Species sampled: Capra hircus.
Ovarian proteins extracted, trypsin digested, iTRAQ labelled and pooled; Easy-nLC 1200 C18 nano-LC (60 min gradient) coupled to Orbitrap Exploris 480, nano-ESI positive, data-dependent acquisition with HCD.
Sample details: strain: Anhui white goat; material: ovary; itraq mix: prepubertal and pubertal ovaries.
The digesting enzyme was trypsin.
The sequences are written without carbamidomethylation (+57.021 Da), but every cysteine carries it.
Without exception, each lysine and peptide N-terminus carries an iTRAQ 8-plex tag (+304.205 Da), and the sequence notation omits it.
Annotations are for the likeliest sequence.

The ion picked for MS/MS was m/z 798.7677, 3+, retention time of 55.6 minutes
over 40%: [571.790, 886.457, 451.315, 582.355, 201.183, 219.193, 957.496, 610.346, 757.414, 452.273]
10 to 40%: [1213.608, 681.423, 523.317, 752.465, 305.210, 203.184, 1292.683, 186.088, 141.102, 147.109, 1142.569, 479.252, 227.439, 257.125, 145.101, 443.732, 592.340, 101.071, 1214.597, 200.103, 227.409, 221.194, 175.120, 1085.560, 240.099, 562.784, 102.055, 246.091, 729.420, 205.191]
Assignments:
y1 451.315
y2 582.355
y3 681.423
y4 752.465
b2 523.317
b3 610.346
b4 757.414
b5 886.457
b6 957.496
b7 1085.560
b8 1142.569
b9 1213.608
y10-NH3 1292.683
b3-H2O 592.340
a4 729.420
QG internal 186.088
AQ internal 200.103
NM internal 246.091
AQG internal 257.125
immonium Q 101.071
immonium E 102.055
whole tag 305.210
Best candidate: FASFEAQGALANMAVMK
Probability correct: 90%
Mods: only the fixed ones | Formula: C93[13C]14H172N26[15N]2O29S2 | Intensity explained: 59% | Bond coverage: 12 of 16 | Precursor neutral mass: 2393.281 Da | Order taken from the database: F1-A2, L10-M13